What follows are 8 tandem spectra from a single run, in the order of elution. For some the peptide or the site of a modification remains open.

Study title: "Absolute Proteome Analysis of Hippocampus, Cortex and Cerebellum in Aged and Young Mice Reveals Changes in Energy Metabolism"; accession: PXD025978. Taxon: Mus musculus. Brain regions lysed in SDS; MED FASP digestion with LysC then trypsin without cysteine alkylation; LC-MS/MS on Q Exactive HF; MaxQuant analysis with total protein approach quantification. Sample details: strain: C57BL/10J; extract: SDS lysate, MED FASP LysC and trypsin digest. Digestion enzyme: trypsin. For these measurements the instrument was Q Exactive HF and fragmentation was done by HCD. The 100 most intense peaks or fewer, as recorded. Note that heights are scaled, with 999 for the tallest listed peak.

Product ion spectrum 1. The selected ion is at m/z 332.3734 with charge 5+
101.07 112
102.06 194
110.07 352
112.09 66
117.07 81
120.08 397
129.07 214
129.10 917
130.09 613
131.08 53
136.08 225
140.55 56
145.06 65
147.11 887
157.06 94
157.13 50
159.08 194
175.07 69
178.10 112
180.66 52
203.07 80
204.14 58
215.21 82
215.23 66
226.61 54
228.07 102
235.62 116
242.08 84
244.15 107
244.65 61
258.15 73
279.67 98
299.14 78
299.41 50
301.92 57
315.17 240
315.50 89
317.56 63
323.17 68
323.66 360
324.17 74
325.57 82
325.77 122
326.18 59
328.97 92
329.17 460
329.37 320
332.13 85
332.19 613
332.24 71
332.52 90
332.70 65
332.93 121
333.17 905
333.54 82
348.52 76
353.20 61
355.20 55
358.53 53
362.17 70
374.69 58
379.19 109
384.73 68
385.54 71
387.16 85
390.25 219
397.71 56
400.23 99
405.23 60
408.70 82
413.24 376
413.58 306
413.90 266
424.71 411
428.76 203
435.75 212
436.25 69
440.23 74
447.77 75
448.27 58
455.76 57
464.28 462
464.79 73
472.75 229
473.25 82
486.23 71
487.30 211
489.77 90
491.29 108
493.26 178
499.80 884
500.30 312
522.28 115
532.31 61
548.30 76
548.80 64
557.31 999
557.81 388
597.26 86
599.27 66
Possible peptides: not identified

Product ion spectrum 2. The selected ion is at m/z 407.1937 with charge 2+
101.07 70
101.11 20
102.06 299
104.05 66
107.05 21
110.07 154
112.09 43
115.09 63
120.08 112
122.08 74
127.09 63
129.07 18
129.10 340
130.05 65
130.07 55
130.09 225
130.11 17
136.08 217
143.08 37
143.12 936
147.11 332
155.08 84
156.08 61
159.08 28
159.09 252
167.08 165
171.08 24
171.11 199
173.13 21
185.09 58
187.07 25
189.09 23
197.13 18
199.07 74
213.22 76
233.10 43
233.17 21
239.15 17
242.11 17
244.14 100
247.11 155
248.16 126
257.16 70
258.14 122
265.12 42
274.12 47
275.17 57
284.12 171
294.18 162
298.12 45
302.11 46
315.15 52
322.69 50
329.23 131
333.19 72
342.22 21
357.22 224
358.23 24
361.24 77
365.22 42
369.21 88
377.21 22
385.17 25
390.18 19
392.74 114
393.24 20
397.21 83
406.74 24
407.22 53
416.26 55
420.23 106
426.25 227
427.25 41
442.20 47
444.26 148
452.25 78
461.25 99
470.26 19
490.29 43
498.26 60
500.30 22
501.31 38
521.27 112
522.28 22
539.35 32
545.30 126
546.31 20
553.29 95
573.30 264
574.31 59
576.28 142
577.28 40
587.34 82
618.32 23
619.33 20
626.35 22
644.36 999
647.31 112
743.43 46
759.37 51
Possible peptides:
1) EMTSAFK [85%]
Cleavages seen: 5 of 6; Protein match: Methylcrotonoyl-CoA carboxylase subunit alpha, mitochondrial (Mccc1, Q99MR8)
Annotation: 101.11 imm K, 102.06 a1, 104.05 imm M, 120.08 imm F, 129.10 y1-H2O, 130.09 y1-NH3, 147.11 y1, 233.10 a2, 294.18 y2, 365.22 y3, 452.25 y4, 553.29 y5
Likely co-fragmented peptide: RSLSEADWQK [z=3] - 244.14 b2, 275.17 y2, 357.22 b3, 444.26 b4, 573.30 b5, 576.28 y4, 647.31 y5, 759.37 b7

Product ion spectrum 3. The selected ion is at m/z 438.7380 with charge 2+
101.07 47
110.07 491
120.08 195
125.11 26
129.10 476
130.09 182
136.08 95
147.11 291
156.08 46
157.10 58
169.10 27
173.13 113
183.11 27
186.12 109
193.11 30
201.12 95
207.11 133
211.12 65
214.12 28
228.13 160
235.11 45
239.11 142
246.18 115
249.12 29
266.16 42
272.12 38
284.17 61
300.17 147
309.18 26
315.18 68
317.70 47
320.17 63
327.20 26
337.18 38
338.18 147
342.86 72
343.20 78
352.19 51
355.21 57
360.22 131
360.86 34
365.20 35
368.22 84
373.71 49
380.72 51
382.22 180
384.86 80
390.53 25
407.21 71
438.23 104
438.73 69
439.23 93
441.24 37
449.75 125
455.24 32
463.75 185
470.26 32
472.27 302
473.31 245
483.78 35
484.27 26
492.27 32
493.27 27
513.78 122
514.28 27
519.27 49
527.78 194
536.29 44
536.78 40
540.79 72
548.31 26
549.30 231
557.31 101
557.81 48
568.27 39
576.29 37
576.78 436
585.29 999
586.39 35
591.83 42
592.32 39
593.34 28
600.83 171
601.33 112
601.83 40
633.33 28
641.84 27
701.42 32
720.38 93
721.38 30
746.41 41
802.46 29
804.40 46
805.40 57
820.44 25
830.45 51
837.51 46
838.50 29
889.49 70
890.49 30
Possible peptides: not identified

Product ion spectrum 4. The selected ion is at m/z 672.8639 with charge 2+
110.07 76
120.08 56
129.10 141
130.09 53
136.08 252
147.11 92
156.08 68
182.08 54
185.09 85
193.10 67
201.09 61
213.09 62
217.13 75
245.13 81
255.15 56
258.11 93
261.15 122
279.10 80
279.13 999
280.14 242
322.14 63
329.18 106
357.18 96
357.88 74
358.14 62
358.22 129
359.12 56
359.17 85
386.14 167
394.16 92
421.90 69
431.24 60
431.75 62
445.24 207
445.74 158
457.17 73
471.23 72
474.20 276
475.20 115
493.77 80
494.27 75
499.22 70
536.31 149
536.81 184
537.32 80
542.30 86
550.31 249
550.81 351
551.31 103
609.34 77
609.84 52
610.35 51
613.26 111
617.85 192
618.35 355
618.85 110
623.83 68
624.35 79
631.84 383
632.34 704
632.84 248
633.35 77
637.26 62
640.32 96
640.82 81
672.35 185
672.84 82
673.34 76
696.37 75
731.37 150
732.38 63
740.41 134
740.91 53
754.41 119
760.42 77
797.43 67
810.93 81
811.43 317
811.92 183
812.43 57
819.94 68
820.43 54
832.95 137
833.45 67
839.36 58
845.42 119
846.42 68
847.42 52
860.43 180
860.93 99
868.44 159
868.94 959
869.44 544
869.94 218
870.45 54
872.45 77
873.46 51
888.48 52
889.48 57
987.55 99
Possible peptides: no confident match

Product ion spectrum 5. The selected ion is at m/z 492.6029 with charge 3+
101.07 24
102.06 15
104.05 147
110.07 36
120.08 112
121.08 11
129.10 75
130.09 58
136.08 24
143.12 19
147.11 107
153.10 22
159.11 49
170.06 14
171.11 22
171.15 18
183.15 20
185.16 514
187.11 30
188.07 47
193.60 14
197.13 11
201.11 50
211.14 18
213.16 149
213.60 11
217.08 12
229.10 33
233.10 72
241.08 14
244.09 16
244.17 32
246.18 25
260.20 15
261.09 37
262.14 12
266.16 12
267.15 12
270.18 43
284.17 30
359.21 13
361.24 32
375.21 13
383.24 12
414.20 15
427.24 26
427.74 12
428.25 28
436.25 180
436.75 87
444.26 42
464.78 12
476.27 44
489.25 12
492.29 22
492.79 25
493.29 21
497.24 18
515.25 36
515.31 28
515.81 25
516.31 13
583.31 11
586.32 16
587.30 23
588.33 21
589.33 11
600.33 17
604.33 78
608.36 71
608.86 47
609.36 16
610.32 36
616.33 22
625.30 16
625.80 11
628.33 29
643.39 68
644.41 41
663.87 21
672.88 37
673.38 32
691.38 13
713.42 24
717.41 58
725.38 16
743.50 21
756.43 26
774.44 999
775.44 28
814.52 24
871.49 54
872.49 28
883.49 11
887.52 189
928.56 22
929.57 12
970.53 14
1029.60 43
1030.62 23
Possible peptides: unidentified
Part of the spectrum fits: IPMFIVHK [z=2] - 147.11 y1, 211.14 b2, 284.17 y2, 383.24 y3, 489.25 b4, 643.39 y5, 774.44 y6, 871.49 y7

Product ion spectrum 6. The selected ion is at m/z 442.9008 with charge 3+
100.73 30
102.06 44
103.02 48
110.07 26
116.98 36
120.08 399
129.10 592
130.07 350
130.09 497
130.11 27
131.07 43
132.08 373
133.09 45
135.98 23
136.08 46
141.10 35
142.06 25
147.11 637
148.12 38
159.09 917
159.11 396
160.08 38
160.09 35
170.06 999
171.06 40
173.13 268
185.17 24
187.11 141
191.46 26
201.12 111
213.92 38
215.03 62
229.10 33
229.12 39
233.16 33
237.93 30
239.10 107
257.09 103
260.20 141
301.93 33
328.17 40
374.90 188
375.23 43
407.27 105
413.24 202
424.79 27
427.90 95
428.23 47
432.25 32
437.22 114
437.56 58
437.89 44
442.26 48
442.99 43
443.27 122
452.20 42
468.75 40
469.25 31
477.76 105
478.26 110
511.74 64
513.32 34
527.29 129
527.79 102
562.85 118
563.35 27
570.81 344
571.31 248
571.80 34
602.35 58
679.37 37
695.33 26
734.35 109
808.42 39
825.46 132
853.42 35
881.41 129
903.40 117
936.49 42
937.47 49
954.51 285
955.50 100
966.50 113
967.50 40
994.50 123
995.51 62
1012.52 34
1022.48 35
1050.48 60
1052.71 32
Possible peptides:
1) WSVEFRDFLK [99%]
Cleavages seen: 7 of 9; Protein match: Serine/threonine-protein kinase 10 (Stk10, O55098)
Annotation: 102.06 imm E, 120.08 imm F, 129.10 y1-H2O, 130.09 y1-NH3, 130.11 y1-H2O isotope, 147.11 y1, 148.12 y1 isotope, 159.09 imm W, 159.11 SV-CO internal, 160.09 imm W isotope, 187.11 SV internal, 201.12 VE-CO internal, 229.12 VE internal, 260.20 y2, 407.27 y3, 413.24 y6++, 437.22 p-NH3+++, 452.20 b7-NH3++, 468.75 y7-H2O++, 469.25 y7-H2O++ isotope, 477.76 y7++, 478.26 y7++ isotope, 527.29 y8++, 527.79 y8++ isotope, 570.81 y9++, 571.31 y9++ isotope, 571.80 y9++ 2nd isotope, 825.46 y6, 903.40 b7-NH3, 936.49 y7-H2O, 937.47 y7-NH3, 954.51 y7, 1050.48 b8-NH3

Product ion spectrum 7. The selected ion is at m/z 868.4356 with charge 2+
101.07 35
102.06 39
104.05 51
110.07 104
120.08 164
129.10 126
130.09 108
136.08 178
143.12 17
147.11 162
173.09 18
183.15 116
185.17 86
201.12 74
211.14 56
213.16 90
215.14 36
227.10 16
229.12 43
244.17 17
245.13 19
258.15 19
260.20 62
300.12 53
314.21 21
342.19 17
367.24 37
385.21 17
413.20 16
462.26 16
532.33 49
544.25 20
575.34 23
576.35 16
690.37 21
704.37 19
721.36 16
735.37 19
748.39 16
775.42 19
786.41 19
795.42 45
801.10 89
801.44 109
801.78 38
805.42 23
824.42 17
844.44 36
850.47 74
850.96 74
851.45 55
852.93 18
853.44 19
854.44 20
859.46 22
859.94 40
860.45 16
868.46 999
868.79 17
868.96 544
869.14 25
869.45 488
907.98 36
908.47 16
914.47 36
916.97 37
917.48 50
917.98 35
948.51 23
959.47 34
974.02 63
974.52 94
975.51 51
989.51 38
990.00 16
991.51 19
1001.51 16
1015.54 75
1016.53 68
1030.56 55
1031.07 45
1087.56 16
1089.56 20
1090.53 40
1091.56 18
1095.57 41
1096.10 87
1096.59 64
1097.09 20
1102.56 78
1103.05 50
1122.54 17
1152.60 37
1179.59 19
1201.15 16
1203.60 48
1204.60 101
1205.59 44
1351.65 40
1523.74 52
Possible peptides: not identified

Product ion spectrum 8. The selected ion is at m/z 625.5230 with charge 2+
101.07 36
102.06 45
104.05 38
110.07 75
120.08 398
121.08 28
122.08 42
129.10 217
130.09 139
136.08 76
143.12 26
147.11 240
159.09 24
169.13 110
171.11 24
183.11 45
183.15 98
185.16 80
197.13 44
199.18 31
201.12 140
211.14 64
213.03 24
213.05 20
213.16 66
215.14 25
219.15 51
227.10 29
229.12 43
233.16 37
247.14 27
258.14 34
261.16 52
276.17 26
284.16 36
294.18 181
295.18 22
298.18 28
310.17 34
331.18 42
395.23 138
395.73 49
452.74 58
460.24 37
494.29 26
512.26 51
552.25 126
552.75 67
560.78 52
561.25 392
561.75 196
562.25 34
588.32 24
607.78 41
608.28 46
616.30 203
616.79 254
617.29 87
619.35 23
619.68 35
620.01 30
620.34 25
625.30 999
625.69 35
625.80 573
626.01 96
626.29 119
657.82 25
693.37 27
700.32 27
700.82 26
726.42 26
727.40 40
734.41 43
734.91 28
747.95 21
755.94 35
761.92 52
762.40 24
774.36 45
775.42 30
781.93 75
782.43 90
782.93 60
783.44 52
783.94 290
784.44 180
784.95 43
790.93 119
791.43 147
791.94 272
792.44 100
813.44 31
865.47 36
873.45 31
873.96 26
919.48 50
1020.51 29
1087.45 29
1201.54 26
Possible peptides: unidentified